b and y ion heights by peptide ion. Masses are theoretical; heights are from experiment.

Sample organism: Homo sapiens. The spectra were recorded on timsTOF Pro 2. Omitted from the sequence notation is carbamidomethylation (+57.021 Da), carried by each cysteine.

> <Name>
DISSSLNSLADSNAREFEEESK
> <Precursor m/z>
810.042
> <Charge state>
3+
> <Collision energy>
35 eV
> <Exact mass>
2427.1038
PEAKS
• 229.118:933 "b(2)"
• 316.150:475 "b(3)"
• 403.182:1000 "b(4)"
• 490.214:608 "b(5)"
• 492.230:608 "y(4)"
• 603.298:650 "b(6)"
• 621.273:325 "y(5)"
• 717.341:508 "b(7)"
• 720.815:425 "y(12)^2"
• 756.334:583 "y(13)^2"
• 768.341:500 "y(6)"
• 804.373:83 "b(8)"
• 812.876:467 "y(14)^2"
• 856.392:483 "y(15)^2"
• 897.384:550 "y(7)"
• 913.414:558 "y(16)^2"
• 969.956:467 "y(17)^2"
• 1013.472:542 "y(18)^2"
• 1033.469:642 "b(19)^2"
• 1056.988:425 "y(19)^2"
• 1100.504:825 "y(20)^2"
• 1440.624:92 "y(12)"

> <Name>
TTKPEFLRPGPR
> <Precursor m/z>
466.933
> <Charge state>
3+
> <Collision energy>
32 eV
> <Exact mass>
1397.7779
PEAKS
• 409.226:341 "b(7)^2"
• 421.753:371 "y(7)^2"
• 426.246:771 "y(4)"
• 486.275:396 "y(8)^2"
• 534.801:1000 "y(9)^2"
• 535.803:345 "b(9)^2"
• 582.347:259 "y(5)"
• 598.849:336 "y(10)^2"
• 649.372:207 "y(11)^2"
• 842.500:207 "y(7)"
• 971.542:52 "y(8)"
• 1068.595:203 "y(9)"

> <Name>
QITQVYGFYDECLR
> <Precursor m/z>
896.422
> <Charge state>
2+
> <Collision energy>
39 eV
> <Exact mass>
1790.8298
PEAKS
• 242.150:518 "b(2)"
• 343.198:1000 "b(3)"
• 448.234:77 "y(3)"
• 471.256:364 "b(4)"
• 570.325:245 "b(5)"
• 577.276:322 "y(4)"
• 692.303:608 "y(5)"
• 733.388:210 "b(6)"
• 790.409:343 "b(7)"
• 855.367:336 "y(6)"
• 1002.435:420 "y(7)"
• 1059.456:755 "y(8)"
• 1222.520:161 "y(9)"
• 1321.588:315 "y(10)"
• 1550.694:182 "y(12)"

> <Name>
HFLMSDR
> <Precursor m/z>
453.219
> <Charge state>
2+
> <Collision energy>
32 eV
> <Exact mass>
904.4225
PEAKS
• 285.135:456 "b(2)"
• 377.178:633 "y(3)"
• 398.219:124 "b(3)"
• 508.218:681 "y(4)"
• 529.259:586 "b(4)"
• 616.291:420 "b(5)"
• 621.302:533 "y(5)"
• 731.318:278 "b(6)"
• 768.371:1000 "y(6)"

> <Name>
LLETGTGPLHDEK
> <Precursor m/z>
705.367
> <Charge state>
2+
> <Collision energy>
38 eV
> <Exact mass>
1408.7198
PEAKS
• 227.175:365 "b(2)"
• 276.155:563 "y(2)"
• 391.182:444 "y(3)"
• 528.241:373 "y(4)"
• 738.378:1000 "y(6)"
• 795.400:587 "y(7)"
• 896.447:595 "y(8)"
• 953.469:524 "y(9)"
• 1054.516:278 "y(10)"
• 1183.559:151 "y(11)"

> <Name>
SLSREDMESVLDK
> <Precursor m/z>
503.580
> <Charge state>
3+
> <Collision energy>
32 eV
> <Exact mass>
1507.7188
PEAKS
• 262.140:803 "y(2)"
• 375.224:778 "y(3)"
• 561.324:675 "y(5)"
• 573.299:342 "b(5)"
• 654.809:795 "y(11)^2"
• 688.326:1000 "b(6)"
• 819.367:479 "b(7)"